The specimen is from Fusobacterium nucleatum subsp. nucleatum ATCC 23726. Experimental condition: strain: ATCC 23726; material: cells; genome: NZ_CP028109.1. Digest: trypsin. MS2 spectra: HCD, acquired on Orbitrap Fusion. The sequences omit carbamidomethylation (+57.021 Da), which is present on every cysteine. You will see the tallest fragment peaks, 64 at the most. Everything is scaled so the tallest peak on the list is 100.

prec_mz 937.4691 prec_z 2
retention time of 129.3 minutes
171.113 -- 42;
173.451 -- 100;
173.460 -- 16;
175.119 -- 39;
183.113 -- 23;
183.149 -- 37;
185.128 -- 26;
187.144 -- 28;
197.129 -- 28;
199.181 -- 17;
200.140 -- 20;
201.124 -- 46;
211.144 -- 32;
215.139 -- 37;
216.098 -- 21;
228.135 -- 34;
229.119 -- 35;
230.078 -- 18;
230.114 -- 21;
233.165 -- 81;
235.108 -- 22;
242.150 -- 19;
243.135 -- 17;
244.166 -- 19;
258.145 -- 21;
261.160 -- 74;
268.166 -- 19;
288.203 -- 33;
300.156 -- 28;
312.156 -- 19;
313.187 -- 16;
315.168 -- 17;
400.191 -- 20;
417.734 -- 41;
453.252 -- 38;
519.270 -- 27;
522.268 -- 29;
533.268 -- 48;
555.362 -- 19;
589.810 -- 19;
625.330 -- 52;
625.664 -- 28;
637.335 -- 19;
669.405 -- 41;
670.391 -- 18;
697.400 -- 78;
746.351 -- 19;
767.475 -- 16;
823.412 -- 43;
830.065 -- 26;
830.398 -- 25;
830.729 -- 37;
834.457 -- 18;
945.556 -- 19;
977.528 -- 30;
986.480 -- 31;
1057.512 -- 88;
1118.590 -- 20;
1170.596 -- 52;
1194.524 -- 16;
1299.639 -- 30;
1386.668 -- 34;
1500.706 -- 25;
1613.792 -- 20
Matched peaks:
- 175.119: y_1+
- 288.203: y_2+
- 637.335: y_5+
- 823.412: y_6+
- 986.480: y_7+
- 1057.512: y_8+
- 1170.596: y_9+
- 1299.639: y_10+
- 1386.668: y_11+
- 1500.706: y_12+
- 1613.792: y_13+
- 261.160: b_2+
- 233.165: a_2+
- 300.156: internal GEL
- 315.168: internal LNS
Candidate peptides: {"IFLNSEIAYWYGELR": "90%"}
Mods: none
Molecular formula: C90H128N20O24
Calculated monoisotopic mass: 1872.9410 Da
Precursor error: -9.3 ppm
Intensity explained: 30%
Bond coverage: 11 of 14
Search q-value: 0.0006
Protein: Tetratricopeptide repeat protein (HMPREF0397_1350, D5RDR5)
Observed mass: 1872.924 Da
Order not shown by the fragments: I1-F2, Y11-E13